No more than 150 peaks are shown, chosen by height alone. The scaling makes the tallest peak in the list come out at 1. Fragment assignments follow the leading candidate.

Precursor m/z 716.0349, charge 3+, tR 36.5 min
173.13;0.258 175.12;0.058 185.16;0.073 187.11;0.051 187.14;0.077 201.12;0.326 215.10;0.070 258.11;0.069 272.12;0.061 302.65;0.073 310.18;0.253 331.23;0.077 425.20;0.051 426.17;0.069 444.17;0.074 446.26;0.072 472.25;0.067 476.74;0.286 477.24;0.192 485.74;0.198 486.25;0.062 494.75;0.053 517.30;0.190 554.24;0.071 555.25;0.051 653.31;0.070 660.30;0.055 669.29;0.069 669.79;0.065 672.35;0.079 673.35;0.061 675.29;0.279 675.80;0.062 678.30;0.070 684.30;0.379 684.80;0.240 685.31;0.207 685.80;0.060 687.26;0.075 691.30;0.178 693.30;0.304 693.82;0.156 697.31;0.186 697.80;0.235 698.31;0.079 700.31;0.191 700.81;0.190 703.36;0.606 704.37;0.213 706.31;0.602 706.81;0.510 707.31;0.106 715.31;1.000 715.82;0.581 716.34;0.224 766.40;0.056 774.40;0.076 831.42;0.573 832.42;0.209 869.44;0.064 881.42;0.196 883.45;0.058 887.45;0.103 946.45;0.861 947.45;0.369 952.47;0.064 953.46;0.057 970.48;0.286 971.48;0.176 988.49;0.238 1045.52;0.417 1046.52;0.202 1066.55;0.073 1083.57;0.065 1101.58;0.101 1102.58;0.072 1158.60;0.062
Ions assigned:
  173.13 a2
  187.11 internal VD-CO
  201.12 b2
  215.10 internal VD
  258.11 internal AGE
  272.12 internal VDG
  331.23 y3
  446.26 y4
  485.74 b9-H2O^2
  486.25 b9-H2O^2 isotope
  494.75 b9^2
  517.30 y5
  672.35 b6
  673.35 b6 isotope
  703.36 y7
  704.37 y7 isotope
  774.40 y8
  831.42 y9
  832.42 y9 isotope
  869.44 b8-H2O
  887.45 b8
  946.45 y10
  947.45 y10 isotope
  970.48 b9-H2O
  988.49 b9
  1045.52 y11
  1046.52 y11 isotope
  1083.57 b10-H2O
  1101.58 b10
  1102.58 b10 isotope
  1158.60 y12
Plausible peptides:
* VTIDKDNTTIVDGAGEADAIK (99%)
Modified residues: none; Formula: C90H152N24O36; Precursor mass error: +1.3 ppm; Observed mass: 2145.083 Da; Stretches of unproven order: V1-T2, I3-D6, N7-T8, G15-E16, A19-K21

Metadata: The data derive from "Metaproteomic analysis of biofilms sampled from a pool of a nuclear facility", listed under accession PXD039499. Bead-beating extraction, short SDS-PAGE band, reduction and alkylation, trypsin digestion; nanoLC on C18, 60 min gradient, Q Exactive HF data-dependent top20. Sample conditions: organism: biofilm bacterial community (Sphingomonas, Caulobacter, Acidovorax); material: biofilm scraped from pool wall; setting: storage pool for radioactive materials in a nuclear facility. The digestion used trypsin. Recorded on Q Exactive HF.